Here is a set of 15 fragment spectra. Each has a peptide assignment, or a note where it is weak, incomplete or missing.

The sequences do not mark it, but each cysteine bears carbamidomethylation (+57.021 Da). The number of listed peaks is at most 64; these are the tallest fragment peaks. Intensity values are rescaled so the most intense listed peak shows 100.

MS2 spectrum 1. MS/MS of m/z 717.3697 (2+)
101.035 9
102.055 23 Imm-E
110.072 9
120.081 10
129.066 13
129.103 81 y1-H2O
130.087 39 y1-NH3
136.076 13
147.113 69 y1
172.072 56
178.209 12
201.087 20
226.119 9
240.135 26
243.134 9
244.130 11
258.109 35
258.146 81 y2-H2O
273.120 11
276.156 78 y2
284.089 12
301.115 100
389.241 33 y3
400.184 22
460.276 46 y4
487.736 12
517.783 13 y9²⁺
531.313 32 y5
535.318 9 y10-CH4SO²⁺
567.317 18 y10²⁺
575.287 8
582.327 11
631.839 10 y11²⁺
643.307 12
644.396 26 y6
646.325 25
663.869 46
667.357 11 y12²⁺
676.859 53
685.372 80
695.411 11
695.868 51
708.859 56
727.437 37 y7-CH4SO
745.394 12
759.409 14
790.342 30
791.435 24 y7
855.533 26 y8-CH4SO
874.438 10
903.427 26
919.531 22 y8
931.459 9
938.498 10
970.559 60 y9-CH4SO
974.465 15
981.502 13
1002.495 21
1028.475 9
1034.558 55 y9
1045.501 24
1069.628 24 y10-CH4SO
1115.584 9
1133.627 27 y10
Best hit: (+42.01)-GAEVDKM(+15.99)IAAIEK as its M+1 isotope
Certainty: 90%

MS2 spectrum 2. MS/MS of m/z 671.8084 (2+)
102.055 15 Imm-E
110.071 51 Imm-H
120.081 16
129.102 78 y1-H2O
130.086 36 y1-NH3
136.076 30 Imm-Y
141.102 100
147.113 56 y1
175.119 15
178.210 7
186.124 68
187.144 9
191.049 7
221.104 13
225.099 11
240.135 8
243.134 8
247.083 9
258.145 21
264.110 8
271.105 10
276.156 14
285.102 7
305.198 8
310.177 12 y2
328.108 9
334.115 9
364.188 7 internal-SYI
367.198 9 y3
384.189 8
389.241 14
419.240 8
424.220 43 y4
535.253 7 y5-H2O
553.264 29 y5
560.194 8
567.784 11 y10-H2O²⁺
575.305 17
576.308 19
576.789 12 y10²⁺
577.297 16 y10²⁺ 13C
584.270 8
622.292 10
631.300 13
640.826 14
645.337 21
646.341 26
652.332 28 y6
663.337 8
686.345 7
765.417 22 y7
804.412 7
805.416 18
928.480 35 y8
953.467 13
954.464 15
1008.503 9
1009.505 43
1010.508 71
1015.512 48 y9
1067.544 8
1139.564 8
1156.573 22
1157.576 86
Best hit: (+42.01)-M(+15.99)HSYIVEGGYK as its M+1 isotope
Certainty: 90%

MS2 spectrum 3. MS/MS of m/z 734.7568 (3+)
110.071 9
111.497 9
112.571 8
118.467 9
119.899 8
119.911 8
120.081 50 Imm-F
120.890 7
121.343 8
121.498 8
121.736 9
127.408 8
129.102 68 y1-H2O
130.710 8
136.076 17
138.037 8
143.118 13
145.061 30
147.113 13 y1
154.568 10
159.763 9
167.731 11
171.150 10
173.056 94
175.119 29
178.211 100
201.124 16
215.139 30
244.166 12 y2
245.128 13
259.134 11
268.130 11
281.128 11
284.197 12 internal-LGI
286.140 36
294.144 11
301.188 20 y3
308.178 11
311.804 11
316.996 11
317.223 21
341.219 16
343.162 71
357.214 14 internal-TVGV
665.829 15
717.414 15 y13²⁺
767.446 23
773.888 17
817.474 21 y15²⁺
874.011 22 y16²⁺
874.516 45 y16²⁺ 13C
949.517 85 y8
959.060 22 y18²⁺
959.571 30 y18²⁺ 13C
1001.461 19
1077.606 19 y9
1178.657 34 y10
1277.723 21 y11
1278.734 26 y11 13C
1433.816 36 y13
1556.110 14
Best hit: (+42.01)-ELGILTVGVVTKPFKFEGPK as its M+1 isotope
Certainty: 99%

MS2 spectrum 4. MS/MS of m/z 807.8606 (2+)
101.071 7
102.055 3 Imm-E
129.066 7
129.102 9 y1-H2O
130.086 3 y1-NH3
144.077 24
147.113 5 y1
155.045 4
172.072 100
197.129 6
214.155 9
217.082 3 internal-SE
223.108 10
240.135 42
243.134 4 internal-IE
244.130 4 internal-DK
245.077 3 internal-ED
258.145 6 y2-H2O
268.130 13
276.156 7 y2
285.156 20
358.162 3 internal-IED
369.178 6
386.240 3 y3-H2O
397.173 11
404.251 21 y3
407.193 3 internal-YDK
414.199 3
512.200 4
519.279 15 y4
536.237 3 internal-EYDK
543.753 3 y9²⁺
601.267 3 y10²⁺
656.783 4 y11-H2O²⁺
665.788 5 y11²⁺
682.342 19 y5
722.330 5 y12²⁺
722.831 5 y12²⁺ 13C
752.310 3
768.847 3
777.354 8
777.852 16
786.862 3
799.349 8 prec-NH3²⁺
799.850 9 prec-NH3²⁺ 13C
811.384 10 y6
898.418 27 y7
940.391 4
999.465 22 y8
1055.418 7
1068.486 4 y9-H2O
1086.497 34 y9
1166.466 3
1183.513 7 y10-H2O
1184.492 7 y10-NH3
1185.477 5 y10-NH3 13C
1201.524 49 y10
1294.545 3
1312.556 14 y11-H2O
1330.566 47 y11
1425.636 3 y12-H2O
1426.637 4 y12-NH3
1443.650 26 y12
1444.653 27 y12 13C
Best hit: (+42.01)-Q(+0.98)IEDSTSEYDKEK
Certainty: 85%
Runners-up: (+42.01)-QIEDSTSEYDKEK as its M+1 isotope - 5%
A deamidated peptide is hard to tell from a heavier isotope of the unmodified one.

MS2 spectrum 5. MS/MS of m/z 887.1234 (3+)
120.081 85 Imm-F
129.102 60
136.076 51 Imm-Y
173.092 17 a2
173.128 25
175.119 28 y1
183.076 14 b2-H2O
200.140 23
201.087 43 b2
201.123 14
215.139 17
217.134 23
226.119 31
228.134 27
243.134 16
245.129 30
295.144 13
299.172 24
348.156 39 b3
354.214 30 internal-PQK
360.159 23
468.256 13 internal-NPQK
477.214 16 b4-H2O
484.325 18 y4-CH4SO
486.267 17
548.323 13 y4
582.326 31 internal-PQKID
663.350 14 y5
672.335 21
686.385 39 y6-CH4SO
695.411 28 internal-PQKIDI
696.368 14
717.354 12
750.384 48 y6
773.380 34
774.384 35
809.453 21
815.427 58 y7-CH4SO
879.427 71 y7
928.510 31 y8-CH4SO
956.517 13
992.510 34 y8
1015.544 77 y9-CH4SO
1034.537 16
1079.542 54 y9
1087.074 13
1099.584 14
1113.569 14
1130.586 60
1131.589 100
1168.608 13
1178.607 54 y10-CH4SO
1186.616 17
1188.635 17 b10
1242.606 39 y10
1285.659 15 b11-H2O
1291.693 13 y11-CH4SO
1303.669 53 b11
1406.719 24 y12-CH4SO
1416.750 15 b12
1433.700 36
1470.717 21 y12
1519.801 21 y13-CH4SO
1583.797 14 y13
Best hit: EAFFINPQKIDIYSLESDM(+15.99)ILR as its M+1 isotope
Certainty: 99%

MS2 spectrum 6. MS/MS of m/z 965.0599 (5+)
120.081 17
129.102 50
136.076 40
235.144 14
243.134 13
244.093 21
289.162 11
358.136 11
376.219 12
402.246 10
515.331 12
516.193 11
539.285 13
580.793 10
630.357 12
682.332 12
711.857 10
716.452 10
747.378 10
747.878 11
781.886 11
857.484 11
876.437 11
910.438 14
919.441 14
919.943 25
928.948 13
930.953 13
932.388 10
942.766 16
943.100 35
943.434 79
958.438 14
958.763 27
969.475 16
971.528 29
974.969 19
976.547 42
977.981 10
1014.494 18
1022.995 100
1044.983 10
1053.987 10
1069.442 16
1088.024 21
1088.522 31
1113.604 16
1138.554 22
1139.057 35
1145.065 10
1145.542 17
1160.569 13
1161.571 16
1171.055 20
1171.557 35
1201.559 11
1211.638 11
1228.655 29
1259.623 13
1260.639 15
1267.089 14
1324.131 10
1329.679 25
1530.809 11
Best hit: unidentified

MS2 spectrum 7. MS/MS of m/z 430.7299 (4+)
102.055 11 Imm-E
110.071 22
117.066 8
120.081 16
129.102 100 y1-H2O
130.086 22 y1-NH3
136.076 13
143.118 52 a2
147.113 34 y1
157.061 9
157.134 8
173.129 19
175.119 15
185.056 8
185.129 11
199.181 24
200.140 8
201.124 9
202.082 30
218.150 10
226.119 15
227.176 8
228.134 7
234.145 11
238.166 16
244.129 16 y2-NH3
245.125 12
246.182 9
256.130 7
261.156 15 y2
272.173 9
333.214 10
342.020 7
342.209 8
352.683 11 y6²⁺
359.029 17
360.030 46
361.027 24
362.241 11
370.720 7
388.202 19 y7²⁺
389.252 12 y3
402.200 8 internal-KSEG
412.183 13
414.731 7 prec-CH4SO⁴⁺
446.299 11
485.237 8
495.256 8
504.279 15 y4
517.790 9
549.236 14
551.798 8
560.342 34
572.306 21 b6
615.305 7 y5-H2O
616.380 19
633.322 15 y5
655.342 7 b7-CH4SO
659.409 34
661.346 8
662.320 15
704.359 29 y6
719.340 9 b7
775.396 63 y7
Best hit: GIKSEGM(+15.99)LIAAEDKNK
Certainty: 99%

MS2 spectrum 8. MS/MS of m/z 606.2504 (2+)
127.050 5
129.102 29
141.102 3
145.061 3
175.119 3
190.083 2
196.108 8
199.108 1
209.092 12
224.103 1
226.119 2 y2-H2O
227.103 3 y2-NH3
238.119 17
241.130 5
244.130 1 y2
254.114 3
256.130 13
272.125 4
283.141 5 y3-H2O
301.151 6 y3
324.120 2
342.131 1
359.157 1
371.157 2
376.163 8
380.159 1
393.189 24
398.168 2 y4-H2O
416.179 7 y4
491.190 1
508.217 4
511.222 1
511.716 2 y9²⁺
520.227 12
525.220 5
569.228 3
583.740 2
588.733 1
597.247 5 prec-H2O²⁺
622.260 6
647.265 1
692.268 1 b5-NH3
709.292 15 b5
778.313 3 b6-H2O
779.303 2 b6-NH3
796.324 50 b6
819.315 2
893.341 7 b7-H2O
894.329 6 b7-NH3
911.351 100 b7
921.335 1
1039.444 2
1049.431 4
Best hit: (+42.01)-M(+15.99)FKEN(+0.98)SN(+0.98)GQP
Certainty: 99%

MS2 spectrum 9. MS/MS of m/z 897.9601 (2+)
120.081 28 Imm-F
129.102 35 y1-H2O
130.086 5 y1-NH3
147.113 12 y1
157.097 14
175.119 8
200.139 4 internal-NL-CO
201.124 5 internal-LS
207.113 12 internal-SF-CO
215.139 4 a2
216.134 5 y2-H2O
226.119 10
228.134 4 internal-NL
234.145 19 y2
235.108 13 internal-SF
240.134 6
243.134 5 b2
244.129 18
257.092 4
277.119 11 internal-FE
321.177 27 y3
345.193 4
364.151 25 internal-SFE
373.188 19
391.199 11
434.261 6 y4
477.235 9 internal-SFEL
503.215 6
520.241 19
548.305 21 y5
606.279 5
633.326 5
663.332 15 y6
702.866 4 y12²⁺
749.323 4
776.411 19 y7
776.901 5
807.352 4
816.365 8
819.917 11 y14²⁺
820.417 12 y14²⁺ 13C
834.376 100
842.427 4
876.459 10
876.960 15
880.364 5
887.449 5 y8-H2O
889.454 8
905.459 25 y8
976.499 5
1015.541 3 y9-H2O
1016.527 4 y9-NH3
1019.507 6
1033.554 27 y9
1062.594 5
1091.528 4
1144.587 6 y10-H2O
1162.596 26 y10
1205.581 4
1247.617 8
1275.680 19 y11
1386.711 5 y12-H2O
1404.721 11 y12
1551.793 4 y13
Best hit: (+42.01)-ISFELEKEIDNLSSK as its M+1 isotope
Certainty: 99%

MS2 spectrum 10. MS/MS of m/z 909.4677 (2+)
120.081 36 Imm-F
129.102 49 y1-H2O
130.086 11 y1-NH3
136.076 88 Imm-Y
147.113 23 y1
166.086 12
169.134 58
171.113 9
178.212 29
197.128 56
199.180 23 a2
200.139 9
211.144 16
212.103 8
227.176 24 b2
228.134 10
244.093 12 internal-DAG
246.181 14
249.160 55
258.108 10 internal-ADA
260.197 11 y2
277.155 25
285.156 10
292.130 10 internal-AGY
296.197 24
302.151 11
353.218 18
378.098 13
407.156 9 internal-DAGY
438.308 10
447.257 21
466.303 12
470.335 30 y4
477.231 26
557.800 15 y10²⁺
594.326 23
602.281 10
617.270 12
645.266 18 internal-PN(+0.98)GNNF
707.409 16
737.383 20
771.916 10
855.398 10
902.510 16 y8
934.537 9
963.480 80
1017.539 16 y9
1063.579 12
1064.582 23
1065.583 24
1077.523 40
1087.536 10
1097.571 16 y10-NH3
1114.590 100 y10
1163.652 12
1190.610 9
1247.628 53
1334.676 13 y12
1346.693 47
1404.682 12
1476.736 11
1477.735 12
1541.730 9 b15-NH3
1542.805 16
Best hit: LLADAGYPN(+0.98)GNNFPLLK
Certainty: 85%

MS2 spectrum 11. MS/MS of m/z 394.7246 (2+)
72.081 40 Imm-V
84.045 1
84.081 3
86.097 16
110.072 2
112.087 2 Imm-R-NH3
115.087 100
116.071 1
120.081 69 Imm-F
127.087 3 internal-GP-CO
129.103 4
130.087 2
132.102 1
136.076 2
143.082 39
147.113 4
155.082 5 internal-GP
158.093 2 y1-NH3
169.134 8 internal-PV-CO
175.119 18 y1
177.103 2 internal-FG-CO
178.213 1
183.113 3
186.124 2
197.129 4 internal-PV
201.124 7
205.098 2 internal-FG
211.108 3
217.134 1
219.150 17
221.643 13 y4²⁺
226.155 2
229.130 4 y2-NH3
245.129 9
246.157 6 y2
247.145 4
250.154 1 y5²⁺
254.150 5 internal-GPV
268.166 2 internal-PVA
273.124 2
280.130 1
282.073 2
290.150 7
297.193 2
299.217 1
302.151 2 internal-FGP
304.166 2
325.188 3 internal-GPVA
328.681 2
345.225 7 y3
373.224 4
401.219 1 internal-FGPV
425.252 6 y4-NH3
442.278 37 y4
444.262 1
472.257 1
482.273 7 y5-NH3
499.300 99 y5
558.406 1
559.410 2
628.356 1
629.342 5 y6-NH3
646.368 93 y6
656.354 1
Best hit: (+42.01)-VFGPVAR as its M+1 isotope
Certainty: 90%

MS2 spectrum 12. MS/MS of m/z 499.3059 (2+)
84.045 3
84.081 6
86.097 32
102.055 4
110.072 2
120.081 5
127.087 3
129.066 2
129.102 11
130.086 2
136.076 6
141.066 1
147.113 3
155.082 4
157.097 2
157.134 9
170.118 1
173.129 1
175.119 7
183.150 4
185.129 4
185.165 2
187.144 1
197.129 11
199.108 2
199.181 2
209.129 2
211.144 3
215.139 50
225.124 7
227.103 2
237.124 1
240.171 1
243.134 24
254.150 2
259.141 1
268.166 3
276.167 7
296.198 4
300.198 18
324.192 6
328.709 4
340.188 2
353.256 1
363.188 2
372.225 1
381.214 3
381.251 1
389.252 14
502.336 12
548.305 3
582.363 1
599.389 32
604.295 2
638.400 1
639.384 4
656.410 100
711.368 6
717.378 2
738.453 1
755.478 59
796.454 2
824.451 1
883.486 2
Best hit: no confident match

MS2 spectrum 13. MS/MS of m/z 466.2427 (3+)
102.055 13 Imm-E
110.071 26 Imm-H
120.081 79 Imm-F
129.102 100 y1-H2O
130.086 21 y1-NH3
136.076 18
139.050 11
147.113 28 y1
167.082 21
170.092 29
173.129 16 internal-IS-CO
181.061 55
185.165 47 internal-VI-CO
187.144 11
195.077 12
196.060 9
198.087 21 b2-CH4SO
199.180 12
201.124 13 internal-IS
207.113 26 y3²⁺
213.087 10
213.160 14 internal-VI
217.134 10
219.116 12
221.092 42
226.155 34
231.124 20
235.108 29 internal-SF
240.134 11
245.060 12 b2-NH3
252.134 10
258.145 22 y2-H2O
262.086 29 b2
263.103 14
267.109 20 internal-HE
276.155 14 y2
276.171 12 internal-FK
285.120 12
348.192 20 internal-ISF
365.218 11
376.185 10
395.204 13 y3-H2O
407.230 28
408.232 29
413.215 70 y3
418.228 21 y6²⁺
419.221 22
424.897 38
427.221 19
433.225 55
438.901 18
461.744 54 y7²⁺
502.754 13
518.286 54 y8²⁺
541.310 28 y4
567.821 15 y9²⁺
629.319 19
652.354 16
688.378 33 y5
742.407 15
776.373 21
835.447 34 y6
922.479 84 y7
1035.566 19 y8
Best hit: NM(+15.99)VISFFKHEK as its M+1 isotope
Certainty: 99%

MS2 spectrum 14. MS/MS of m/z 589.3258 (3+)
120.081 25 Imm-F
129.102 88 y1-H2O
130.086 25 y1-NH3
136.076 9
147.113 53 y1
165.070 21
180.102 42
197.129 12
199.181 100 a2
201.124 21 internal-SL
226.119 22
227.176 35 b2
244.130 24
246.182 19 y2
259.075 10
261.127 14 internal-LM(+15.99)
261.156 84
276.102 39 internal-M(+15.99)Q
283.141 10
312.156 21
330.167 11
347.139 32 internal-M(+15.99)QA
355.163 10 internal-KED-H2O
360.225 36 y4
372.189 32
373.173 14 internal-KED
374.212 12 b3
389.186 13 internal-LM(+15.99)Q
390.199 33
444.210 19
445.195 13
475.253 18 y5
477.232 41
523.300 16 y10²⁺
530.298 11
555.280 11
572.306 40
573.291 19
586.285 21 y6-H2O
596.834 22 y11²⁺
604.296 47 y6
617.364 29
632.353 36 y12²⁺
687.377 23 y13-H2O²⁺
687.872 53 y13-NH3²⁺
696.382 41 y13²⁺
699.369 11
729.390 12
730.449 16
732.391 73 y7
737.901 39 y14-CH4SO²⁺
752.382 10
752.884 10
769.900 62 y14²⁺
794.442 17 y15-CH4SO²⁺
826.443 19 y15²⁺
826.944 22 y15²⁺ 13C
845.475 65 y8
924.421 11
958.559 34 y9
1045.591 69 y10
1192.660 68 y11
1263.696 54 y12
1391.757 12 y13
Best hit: ILM(+15.99)QAFSLLKEDGGVK as its M+1 isotope
Certainty: 99%

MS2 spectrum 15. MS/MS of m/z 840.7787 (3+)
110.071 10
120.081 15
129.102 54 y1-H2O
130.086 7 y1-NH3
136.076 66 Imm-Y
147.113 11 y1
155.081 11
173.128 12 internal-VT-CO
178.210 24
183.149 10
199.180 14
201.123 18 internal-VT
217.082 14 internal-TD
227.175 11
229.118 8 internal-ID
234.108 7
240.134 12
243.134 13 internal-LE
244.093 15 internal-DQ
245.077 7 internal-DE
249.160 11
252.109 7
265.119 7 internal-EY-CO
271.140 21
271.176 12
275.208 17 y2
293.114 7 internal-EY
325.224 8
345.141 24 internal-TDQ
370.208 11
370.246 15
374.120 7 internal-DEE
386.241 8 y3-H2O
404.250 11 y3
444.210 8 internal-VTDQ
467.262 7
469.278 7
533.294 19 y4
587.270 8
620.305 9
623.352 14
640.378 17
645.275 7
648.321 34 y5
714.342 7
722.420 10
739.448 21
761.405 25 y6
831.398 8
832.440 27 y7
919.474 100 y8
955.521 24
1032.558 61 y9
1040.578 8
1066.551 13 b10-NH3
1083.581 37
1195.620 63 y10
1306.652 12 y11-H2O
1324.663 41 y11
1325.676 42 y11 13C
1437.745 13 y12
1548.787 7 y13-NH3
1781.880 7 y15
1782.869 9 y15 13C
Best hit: (+42.01)-KVVN(+0.98)GVVTDQLEYLSAIDEEKK
Certainty: 99%

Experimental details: The material is from Borreliella burgdorferi. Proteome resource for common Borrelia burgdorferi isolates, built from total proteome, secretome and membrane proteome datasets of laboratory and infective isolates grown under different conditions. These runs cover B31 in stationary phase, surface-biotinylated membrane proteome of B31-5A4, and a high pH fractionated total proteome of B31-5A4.